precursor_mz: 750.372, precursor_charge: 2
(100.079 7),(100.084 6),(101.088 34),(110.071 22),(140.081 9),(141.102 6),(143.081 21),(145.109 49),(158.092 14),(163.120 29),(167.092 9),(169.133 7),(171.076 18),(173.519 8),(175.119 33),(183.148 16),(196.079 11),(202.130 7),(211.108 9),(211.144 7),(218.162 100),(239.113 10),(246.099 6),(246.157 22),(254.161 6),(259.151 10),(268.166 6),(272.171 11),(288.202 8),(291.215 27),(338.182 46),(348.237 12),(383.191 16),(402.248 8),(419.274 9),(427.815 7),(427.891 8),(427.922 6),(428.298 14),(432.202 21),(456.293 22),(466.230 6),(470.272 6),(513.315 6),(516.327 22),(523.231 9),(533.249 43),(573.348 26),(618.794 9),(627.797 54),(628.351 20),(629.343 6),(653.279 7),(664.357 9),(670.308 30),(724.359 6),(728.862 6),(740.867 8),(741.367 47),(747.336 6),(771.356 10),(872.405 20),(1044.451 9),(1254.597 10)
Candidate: (+144.10)-TPLGDTTHTC(+57.02)PR
Estimated confidence: very strong, 99%
Chemical formula: C59[13C]3H102N19[15N]O21S
Calculated mass: 1498.7320 Da
Bond coverage: 10 of 11
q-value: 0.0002
Protein match: Immunoglobulin heavy constant gamma 3 (IGHG3, P01860)
Protein positions: 102-113
Order not shown by the fragments: P2-L3
Ions assigned:
110.071: Imm-H
145.109: tag ion
158.092: y1-NH3+
175.119: y1+
183.148: internal-PL-CO
211.144: internal-PL
218.162: a1+
239.113: internal-TH
246.157: b1+
254.161: y2-H2O+
268.166: internal-PLG
272.171: y2+
383.191: internal-PLGD
428.298: a3+
432.202: y3+
456.293: b3+
513.315: b4+
533.249: y4+
618.794: y11-H2O++
627.797: y11++
653.279: y5-NH3+
670.308: y5+
741.367: prec-H2O++
771.356: y6+
872.405: y7+
1044.451: y9+
1254.597: y11+

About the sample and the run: Taxon: Homo sapiens. The proteins had been digested by trypsin. Fragmentation by HCD; spectra measured on LTQ Orbitrap.